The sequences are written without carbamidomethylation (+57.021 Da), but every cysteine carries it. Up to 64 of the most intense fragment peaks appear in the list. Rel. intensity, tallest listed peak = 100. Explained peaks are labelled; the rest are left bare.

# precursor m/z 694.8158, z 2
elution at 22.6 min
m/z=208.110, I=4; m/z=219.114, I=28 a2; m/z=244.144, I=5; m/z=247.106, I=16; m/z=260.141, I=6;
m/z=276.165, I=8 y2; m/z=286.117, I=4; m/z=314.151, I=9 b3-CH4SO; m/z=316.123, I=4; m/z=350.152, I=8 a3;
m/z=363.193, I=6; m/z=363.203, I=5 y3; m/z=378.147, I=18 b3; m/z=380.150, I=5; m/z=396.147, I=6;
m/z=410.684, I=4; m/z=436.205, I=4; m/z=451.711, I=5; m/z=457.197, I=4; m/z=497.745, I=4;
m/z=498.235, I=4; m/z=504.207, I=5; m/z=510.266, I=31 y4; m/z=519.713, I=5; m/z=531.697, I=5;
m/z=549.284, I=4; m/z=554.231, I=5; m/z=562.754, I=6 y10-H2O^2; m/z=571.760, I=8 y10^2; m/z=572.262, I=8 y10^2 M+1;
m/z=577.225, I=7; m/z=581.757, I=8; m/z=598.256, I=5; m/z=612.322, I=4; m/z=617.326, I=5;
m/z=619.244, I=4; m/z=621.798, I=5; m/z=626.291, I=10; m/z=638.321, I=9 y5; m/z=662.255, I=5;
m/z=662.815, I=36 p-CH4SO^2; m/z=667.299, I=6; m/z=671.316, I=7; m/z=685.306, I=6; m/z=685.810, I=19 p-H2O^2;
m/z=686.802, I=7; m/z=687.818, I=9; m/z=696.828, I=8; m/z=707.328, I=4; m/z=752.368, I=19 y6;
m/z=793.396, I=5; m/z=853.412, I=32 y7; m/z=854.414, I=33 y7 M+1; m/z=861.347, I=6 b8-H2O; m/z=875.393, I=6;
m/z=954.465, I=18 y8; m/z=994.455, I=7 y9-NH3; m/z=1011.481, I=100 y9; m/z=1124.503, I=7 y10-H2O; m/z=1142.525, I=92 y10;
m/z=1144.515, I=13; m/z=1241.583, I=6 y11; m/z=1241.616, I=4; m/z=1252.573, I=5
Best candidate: M[Oxidation]VMGTTNQFSTR - firm
Modified residues: oxidation on M1
Chemical formula: C56H93N17O20S2
Monoisotopic mass: 1387.6224 Da
Mass error: -3.9 ppm
Matched intensity: 68%
Cleavages seen: 10 of 11
Taxon: Homo sapiens
Observed mass: 1387.617 Da
Peptide ends: one end was not made by the enzyme
Order not fixed by the main ion series: T11-R12

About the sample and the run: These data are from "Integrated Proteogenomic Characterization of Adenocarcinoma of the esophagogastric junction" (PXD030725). Sampled organism(s): Homo sapiens. The sample: material: esophagogastric junction tissue. Proteins were cut into peptides with trypsin. The measurements were made on autoflex.